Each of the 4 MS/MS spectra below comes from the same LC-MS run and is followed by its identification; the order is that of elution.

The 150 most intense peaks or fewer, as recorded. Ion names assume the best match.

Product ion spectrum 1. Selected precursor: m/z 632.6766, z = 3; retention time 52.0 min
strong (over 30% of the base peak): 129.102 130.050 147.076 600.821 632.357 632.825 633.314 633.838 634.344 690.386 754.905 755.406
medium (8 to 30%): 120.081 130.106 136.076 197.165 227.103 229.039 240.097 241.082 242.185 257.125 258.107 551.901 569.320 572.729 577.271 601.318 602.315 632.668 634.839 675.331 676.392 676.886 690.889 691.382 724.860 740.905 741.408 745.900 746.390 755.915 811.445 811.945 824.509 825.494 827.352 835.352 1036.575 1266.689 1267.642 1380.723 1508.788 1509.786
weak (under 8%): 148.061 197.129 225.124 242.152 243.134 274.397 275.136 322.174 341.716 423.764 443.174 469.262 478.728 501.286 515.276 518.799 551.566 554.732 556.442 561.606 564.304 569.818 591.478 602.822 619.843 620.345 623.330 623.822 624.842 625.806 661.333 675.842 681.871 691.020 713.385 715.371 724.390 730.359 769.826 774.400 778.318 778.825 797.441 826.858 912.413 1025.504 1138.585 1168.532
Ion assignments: 147.08 y1 +Q, 275.14 y2 +Q, 242.19 b2 +KL, 824.51 b7, 1036.58 b9 +PD, 518.80 b9++, 569.32 b10++ +T, 1266.69 b11 +E, 690.39 b12++ +L, 1508.79 b13 +E, 754.91 b13++, 811.45 b14++ +I, 130.05 y1-NH3, 257.13 y2-H2O, 258.11 y2-NH3, 624.84 b11-H2O++, 681.87 b12-NH3++, 745.90 b13-H2O++, 746.39 b13-NH3++, 443.17 internal-PDTE, 569.82 b10++ M+1, 690.89 b12++ M+1, 755.41 b13++ M+1, 755.92 b13++ M+2, 811.95 b14++ M+1, 1509.79 b13 M+1
Possible sequences:
1. KLLGRQQPDTELEIQQ | 99%
Backbone bonds with an ion: 9 of 15 | Order taken from the database: K1-L2, L3-Q7, P8-D9

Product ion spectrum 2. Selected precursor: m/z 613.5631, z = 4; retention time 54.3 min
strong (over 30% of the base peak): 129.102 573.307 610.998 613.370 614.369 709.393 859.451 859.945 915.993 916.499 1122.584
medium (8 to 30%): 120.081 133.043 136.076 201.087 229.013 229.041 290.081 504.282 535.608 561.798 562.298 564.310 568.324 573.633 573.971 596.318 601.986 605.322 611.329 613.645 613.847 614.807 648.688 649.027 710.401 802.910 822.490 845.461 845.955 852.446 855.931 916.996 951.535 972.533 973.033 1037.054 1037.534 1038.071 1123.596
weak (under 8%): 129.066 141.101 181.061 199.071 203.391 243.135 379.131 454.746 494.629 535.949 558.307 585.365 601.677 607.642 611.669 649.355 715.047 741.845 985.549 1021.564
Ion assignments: 379.13 y3 +C(cam)EA, 454.75 b8++, 504.28 b9++ +V, 1122.58 b10 +D, 561.80 b10++, 802.91 b14++, 535.61 b14+++, 859.45 b15++ +I, 573.31 b15+++, 915.99 b16++ +L, 611.00 b16+++, 972.53 b17++ +I, 648.69 b17+++, 1037.05 b18++ +E, 201.09 y2-H2O, 120.08 b2-H2O++, 243.14 internal-IE, 290.08 internal-EC(cam), 596.32 internal-PRDNI, 709.39 internal-PRDNIL, 133.04 imm. C(cam), 562.30 b10++ M+1, 611.33 b16+++ M+1, 611.67 b16+++ M+2, 649.03 b17+++ M+1, 649.36 b17+++ M+2, 710.40 internal-PRDNIL M+1, 916.50 b16++ M+1, 917.00 b16++ M+2, 973.03 b17++ M+1, 1123.60 b10 M+1
Possible sequences:
1. KQSAKDHIVDPRDNILIEC(cam)EA | 90%
Backbone bonds with an ion: 8 of 20 | Order taken from the database: K1-I8, P11-N14, C19-A21

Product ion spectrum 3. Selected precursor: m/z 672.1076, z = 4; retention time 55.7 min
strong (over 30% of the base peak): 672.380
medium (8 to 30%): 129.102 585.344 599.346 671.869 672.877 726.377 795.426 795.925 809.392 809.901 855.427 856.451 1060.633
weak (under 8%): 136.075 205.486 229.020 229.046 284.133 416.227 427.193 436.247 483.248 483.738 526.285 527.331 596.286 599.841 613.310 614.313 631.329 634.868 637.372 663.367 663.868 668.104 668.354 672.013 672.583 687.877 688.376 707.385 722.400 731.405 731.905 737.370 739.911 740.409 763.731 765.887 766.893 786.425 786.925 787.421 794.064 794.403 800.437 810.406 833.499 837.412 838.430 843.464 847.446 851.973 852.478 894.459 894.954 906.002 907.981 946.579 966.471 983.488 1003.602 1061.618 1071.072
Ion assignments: 613.31 y5, 726.38 y6 +L, 855.43 y7 +E, 983.49 y8 +Q, 1071.07 y18++, 631.33 b11++, 687.88 b12++ +L, 731.41 b13++ +S, 795.43 b14++ +Q, 851.97 b15++ +L, 129.10 y1-H2O, 596.29 y5-NH3, 837.41 y7-H2O, 966.47 y8-NH3, 483.25 y8-H2O++, 483.74 y8-NH3++, 416.23 b8-NH3++, 722.40 b13-H2O++, 786.43 b14-H2O++, 786.93 b14-NH3++, 843.46 b15-NH3++, 614.31 y5 M+1, 688.38 b12++ M+1, 731.91 b13++ M+1, 787.42 b14-NH3++ M+1, 795.93 b14++ M+1, 852.48 b15++ M+1
Possible sequences:
1. KTTTLTTTQRELSQLQELSNHQK | 90%
Backbone bonds with an ion: 9 of 22 | Order taken from the database: K1-L5, T6-E11, S19-K23

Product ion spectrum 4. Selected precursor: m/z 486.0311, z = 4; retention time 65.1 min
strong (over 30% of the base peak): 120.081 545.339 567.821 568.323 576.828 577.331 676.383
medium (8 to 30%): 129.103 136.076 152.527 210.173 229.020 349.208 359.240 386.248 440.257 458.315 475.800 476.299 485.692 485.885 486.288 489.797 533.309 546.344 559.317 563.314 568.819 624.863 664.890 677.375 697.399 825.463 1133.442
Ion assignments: 359.24 y3 +RAL, 458.32 y4 +V, 545.34 y5 +S, 676.38 y6 +M, 440.26 b8++, 489.80 b9++ +V, 533.31 b10++ +S, 576.83 b11++ +S, 567.82 b11-H2O++, 624.86 b12-NH3++, 546.34 y5 M+1, 568.32 b11-H2O++ M+1, 577.33 b11++ M+1
Possible sequences:
1. KPQGRVVNVSSIMSVRAL | 90%
Backbone bonds with an ion: 8 of 17 | Order taken from the database: K1-N8, R16-L18

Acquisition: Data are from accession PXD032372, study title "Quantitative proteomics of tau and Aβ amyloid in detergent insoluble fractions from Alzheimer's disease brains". Taxon: Homo sapiens. Recorded for this sample: material: frontal cortex; clinical group: Alzheimer's disease. Digested with Lys-N. Instrument = Orbitrap Eclipse; fragmentation = HCD.